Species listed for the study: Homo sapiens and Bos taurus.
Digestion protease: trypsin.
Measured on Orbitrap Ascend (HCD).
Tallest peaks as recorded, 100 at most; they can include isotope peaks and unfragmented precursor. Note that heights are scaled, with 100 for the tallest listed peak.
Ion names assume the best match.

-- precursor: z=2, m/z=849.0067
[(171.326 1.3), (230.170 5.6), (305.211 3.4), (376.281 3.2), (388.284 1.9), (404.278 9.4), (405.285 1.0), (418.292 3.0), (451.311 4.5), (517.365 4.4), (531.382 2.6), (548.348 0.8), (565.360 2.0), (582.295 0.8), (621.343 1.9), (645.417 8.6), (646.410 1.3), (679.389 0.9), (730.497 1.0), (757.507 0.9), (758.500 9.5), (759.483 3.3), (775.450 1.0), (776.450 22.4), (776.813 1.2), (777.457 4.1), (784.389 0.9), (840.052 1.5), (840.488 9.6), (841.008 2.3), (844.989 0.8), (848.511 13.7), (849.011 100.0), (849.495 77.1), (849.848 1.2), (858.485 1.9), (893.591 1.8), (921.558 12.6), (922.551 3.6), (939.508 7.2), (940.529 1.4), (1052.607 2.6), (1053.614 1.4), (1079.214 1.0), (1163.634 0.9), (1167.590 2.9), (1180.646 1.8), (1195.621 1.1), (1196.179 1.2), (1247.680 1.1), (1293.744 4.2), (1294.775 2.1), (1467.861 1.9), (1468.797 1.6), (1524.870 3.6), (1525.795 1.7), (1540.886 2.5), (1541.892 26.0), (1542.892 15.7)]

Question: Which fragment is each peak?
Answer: 451.31: y1+; 565.36: y2+; 679.39: y3+; 776.45: y4+; 939.51: y5+; 1052.61: y6+; 1180.65: y7+; 1293.74: y8+; 404.28: b1+; 517.37: b2+; 645.42: b3+; 758.50: b4+; 921.56: b5+; 1163.63: y7-NH3+; 376.28: a1+; 840.49: precursor-NH3++; 849.01: precursor++; 305.21: tag ion; 405.29: b1+ iso1; 777.46: y4+ iso1; 1053.61: y6+ iso1

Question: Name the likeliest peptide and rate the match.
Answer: (+304.21)-VLQLYPNNK(+304.21), 99%

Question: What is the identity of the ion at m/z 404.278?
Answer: m/z 404.278 represents b1+, namely the first residue (V), charge 1+.

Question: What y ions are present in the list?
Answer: y1, y2, y3, y4, y5, y6, y7 and y8.